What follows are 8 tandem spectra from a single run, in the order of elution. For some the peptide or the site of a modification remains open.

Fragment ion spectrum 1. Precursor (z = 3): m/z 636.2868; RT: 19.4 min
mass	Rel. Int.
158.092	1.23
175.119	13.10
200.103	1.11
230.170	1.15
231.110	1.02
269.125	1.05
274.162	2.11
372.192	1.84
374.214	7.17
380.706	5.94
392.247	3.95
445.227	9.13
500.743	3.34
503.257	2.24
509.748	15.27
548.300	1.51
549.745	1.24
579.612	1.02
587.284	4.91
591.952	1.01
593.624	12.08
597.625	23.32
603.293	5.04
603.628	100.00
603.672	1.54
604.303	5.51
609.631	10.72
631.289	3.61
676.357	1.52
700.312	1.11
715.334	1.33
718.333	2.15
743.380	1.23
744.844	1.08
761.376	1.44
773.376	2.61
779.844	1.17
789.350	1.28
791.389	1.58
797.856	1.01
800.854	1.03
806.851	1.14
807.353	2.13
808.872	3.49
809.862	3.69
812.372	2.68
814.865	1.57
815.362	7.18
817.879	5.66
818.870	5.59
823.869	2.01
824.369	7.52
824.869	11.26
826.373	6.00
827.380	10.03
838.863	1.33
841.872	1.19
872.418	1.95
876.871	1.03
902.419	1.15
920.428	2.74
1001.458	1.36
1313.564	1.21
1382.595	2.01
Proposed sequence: (tmtpro)-SSS(ph)QDEERTEAQR
Reliability: possible
Alternative assignments: (tmtpro)-SS(ph)SQDEERTEAQR (possible)
Taxon: Homo sapiens
Explained peaks (first sequence): 158.092 = y1-NH3 | 175.119 = y1 | 200.103 = AQ internal | 372.192 = y6-NH3^2 | 374.214 = y3 | 380.706 = y6^2 | 392.247 = b1 | 445.227 = y7^2 | 500.743 = y8-H2O^2 | 503.257 = y4 | 509.748 = y8^2 | 548.300 = b3-H3PO4 | 603.293 = b8-H3PO4^2 | 603.628 = p-H3PO4^3 | 604.303 = y5 | 631.289 = y10^2 | 676.357 = b4-H3PO4 | 718.333 = b10-H3PO4^2 | 743.380 = y6-NH3 | 791.389 = b5-H3PO4 | 817.879 = b12-H3PO4^2 | 872.418 = y7-NH3 | 920.428 = b6-H3PO4 | 1001.458 = y8-NH3

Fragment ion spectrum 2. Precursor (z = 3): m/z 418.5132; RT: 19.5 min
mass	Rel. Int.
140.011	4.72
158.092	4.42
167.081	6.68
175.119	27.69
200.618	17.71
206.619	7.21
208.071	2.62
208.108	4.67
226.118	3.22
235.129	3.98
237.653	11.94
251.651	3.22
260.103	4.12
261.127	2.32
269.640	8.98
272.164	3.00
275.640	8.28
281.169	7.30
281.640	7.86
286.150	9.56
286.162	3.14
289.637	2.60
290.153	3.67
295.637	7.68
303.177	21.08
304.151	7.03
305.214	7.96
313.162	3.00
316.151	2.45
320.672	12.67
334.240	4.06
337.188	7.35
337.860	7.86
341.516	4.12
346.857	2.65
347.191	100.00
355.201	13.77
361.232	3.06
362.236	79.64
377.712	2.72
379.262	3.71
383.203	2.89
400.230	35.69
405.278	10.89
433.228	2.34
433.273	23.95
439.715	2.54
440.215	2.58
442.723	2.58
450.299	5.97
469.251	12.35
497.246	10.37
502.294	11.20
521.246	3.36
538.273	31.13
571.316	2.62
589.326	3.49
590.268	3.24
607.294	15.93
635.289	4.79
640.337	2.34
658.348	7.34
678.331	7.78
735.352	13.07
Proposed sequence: (tmtpro)-GAS(ph)SS(ph)PQR
Reliability: probable
Alternative assignments: (tmtpro)-GASS(ph)S(ph)PQR (unlikely)
Modifications: a TMTpro tag on the N-terminus, phosphorylation on S3 and phosphorylation on S5; Matched intensity: 42%; Taxon: Homo sapiens
Explained peaks (first sequence): 158.092 = y1-NH3 | 175.119 = y1 | 200.618 = y3^2 | 226.118 = PQ internal | 235.129 = y4-H3PO4^2 | 286.150 = y2-NH3 | 303.177 = y2 | 305.214 = intact tag | 334.240 = a1 | 362.236 = b1 | 383.203 = y3-NH3 | 400.230 = y3 | 405.278 = a2 | 433.273 = b2 | 469.251 = y4-H3PO4 | 502.294 = b3-H3PO4 | 589.326 = b4-H3PO4

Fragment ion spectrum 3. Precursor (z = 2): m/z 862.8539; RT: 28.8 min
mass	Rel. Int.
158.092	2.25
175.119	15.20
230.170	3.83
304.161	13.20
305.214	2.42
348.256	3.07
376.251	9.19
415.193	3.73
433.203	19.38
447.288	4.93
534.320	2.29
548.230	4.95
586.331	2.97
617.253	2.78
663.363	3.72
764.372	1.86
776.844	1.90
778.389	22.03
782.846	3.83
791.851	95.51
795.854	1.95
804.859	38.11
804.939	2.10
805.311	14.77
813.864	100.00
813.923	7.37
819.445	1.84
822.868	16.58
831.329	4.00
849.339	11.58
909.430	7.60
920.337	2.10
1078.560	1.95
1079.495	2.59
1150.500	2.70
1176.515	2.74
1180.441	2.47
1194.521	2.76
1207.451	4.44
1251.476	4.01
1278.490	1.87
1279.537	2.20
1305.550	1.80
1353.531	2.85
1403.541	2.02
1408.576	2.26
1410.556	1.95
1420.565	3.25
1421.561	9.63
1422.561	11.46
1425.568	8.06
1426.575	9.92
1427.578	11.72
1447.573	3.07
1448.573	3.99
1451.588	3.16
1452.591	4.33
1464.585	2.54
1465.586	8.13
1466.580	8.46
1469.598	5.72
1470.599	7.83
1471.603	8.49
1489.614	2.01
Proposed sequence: (tmtpro)-AASEDMTS(ph)DEER
Reliability: probable
Alternative assignments: (tmtpro)-AASEDMT(ph)SDEER (unlikely)
Modifications: a TMTpro tag on the N-terminus and phosphorylation on S8; Matched intensity: 42%; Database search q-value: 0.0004; Taxon: Homo sapiens
Explained peaks (first sequence): 158.092 = y1-NH3 | 175.119 = y1 | 304.161 = y2 | 305.214 = intact tag | 348.256 = a1 | 376.251 = b1 | 415.193 = y3-H2O | 433.203 = y3 | 447.288 = b2 | 534.320 = b3 | 548.230 = y4 | 617.253 = y5-H3PO4 | 663.363 = b4 | 778.389 = b5 | 813.864 = p-H3PO4^2 | 849.339 = y7-H3PO4 | 909.430 = b6 | 1079.495 = b8-H3PO4 | 1180.441 = y10-H3PO4 | 1194.521 = b9-H3PO4 | 1251.476 = y11-H3PO4 | 1403.541 = b10-H2O

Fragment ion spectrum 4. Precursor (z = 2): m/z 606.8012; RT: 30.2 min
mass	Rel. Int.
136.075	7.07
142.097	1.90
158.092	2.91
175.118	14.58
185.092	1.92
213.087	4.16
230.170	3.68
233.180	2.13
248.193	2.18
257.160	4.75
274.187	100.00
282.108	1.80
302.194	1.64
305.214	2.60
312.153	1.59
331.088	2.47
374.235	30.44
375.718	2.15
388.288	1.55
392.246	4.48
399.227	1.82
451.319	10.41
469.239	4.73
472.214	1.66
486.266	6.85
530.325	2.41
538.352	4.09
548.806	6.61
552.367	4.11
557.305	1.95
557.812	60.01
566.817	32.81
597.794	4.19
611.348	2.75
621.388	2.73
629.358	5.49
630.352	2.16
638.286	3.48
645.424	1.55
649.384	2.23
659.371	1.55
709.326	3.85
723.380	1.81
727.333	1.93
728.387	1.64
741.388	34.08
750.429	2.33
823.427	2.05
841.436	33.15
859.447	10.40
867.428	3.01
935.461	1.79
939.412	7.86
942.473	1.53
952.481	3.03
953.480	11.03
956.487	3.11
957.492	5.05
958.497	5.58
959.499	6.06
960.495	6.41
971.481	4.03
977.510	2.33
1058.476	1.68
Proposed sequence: (tmtpro)-S(ph)PSAPDVR
Reliability: confident
Modifications: a TMTpro tag on the N-terminus and phosphorylation on S1; Matched intensity: 59%; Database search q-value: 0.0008; Taxon: Homo sapiens
Explained peaks: 158.092 = y1-NH3 | 175.118 = y1 | 185.092 = PS internal | 213.087 = PD internal | 257.160 = y2-NH3 | 274.187 = y2 | 305.214 = intact tag | 312.153 = PDV internal | 469.239 = y4-NH3 | 472.214 = b1 | 486.266 = y4 | 557.305 = y5 | 557.812 = p-H3PO4^2 | 597.794 = p-H2O^2 | 629.358 = b4-H3PO4 | 638.286 = b3-H2O | 709.326 = b4-H2O | 723.380 = y7-H2O | 727.333 = b4 | 741.388 = y7 | 841.436 = b6-H3PO4 | 939.412 = b6

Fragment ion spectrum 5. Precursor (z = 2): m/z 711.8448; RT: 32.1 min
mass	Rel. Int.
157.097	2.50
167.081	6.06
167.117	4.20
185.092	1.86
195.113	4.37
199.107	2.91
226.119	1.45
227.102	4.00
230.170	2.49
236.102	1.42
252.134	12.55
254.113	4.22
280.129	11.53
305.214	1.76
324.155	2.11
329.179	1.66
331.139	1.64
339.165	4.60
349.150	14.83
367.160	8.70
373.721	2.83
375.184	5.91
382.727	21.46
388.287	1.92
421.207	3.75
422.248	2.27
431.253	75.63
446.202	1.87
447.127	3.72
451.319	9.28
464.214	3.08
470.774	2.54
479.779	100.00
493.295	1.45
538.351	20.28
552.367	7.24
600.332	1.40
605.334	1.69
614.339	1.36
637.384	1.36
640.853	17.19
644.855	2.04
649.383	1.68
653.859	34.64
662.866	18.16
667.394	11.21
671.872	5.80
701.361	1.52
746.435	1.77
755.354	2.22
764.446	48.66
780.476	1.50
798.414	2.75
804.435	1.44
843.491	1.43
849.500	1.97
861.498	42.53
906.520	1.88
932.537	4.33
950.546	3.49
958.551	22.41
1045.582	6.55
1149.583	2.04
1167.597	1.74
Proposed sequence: (ac)-AS(ph)PSPPPESK(tmtpro)
Reliability: confident
Modifications: acetylation on the N-terminus, phosphorylation on S2 and a TMTpro tag on K10; Matched intensity: 67%; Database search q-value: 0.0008; Taxon: Homo sapiens
Explained peaks: 157.097 = PS-CO internal | 167.081 = PS-H2O internal | 167.117 = PP-CO internal | 185.092 = PS internal | 195.113 = PP internal | 199.107 = PE-CO internal | 227.102 = PE internal | 280.129 = b3-H3PO4 | 305.214 = intact tag | 324.155 = PPE internal | 367.160 = b4-H3PO4 | 421.207 = PPPE internal | 422.248 = y5-H2O^2 | 431.253 = y5^2 | 447.127 = b4-H2O | 451.319 = y1 | 464.214 = b5-H3PO4 | 470.774 = y6-H2O^2 | 479.779 = y6^2 | 538.351 = y2 | 649.383 = y3-H2O | 667.394 = y3 | 746.435 = y4-H2O | 764.446 = y4 | 843.491 = y5-H2O | 861.498 = y5 | 958.551 = y6 | 1045.582 = y7

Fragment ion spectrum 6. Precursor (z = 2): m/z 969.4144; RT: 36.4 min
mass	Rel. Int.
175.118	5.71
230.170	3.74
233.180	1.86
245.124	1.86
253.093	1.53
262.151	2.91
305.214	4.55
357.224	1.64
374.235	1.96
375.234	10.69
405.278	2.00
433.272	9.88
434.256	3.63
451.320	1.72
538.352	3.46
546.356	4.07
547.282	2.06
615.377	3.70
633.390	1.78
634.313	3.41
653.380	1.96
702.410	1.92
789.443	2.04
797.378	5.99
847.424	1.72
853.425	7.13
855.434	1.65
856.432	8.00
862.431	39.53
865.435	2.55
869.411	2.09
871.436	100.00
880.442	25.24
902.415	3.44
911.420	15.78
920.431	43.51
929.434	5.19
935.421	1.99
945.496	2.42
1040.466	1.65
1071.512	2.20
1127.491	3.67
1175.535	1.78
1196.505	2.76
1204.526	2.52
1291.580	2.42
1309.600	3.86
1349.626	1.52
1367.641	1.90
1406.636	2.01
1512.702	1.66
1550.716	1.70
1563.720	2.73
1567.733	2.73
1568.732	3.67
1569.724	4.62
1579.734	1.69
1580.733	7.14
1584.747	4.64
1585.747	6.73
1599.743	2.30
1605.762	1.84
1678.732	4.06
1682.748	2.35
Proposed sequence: (tmtpro)-QLS(ph)SSSS(ph)YSGDISR
Reliability: possible
Alternative assignments: (tmtpro)-QLS(ph)SSS(ph)SYSGDISR (unlikely); (tmtpro)-QLSS(ph)SSS(ph)YSGDISR (unlikely); (tmtpro)-QLSS(ph)SS(ph)SYSGDISR (unlikely)
Taxon: Homo sapiens
Explained peaks (first sequence): 175.118 = y1 | 245.124 = y2-NH3 | 262.151 = y2 | 305.214 = intact tag | 357.224 = y3-H2O | 375.234 = y3 | 405.278 = a1 | 433.272 = b1 | 546.356 = b2 | 547.282 = y5 | 615.377 = b3-H3PO4 | 634.313 = y6 | 702.410 = b4-H3PO4 | 789.443 = b5-H3PO4 | 797.378 = y7 | 869.411 = b5-H2O | 920.431 = p-H3PO4^2 | 1040.466 = y10-H3PO4 | 1127.491 = y11-H3PO4

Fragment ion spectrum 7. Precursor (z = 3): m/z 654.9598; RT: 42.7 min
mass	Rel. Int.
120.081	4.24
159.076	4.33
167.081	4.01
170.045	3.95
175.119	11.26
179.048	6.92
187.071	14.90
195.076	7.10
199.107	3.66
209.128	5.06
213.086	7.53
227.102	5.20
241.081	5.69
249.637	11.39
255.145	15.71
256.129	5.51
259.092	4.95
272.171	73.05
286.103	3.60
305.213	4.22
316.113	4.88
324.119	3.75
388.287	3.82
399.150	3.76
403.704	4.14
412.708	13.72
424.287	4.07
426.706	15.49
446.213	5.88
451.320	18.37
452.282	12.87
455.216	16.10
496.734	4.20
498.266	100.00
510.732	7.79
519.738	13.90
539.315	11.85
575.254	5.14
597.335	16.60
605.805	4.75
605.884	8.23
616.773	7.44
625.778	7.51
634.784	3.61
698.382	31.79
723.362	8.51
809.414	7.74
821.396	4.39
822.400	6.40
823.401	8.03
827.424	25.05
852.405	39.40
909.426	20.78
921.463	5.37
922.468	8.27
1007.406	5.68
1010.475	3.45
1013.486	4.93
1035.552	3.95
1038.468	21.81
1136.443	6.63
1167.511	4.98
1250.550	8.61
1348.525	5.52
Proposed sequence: (tmtpro)-FSDS(ph)EGEETVPEPR
Reliability: confident
Modifications: a TMTpro tag on the N-terminus and phosphorylation on S4; Matched intensity: 67%; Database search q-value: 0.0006; Taxon: Homo sapiens
Explained peaks: 120.081 = immonium F | 159.076 = EG-CO internal | 175.119 = y1 | 187.071 = EG internal | 199.107 = PE-CO internal | 227.102 = PE internal | 241.081 = EE-H2O internal | 249.637 = y4^2 | 255.145 = y2-NH3 | 259.092 = EE internal | 272.171 = y2 | 305.213 = intact tag | 316.113 = EGE internal | 424.287 = a1 | 452.282 = b1 | 498.266 = y4 | 539.315 = b2 | 597.335 = y5 | 698.382 = y6 | 723.362 = b4-H3PO4 | 809.414 = y7-H2O | 827.424 = y7 | 852.405 = b5-H3PO4 | 909.426 = b6-H3PO4 | 1007.406 = b6 | 1013.486 = y9 | 1038.468 = b7-H3PO4 | 1136.443 = b7 | 1167.511 = b8-H3PO4 | 1348.525 = b9-H2O

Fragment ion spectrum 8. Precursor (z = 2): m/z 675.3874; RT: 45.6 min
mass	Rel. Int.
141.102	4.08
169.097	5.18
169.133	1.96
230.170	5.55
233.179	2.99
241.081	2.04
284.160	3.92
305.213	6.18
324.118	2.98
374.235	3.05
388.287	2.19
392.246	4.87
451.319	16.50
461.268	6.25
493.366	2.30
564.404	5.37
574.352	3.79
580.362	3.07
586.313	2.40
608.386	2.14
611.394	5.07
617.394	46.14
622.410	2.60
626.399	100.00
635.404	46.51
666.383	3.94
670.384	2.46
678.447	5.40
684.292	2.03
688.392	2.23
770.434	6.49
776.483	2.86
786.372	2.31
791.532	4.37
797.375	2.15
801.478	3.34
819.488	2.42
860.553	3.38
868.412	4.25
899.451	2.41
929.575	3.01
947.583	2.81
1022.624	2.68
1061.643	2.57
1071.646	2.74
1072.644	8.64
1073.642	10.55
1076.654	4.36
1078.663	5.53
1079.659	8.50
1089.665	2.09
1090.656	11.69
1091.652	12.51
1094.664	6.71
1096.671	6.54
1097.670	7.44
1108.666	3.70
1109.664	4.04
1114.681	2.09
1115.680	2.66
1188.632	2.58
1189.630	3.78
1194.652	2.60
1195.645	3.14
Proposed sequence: (tmtpro)-SS(ph)GGLLK(tmtpro)
Reliability: probable
Modifications: a TMTpro tag on the N-terminus, phosphorylation on S2 and a TMTpro tag on K7; Matched intensity: 35%; Taxon: Homo sapiens
Explained peaks: 305.213 = intact tag | 392.246 = b1 | 451.319 = y1 | 461.268 = b2-H3PO4 | 564.404 = y2 | 626.399 = p-H3PO4^2 | 666.383 = p-H2O^2 | 688.392 = b5-H3PO4 | 786.372 = b5 | 791.532 = y5 | 801.478 = b6-H3PO4 | 860.553 = y6-H3PO4 | 899.451 = b6

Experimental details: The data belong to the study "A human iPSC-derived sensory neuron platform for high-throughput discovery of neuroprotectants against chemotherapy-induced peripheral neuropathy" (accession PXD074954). Material from Homo sapiens was analysed. Recorded for this sample: run type: fraction series; extract: Fe-NTA phosphopeptide enrichment; fraction: 17. The proteins had been digested by trypsin. Peptides were fragmented with HCD and the spectra were recorded on Orbitrap Ascend.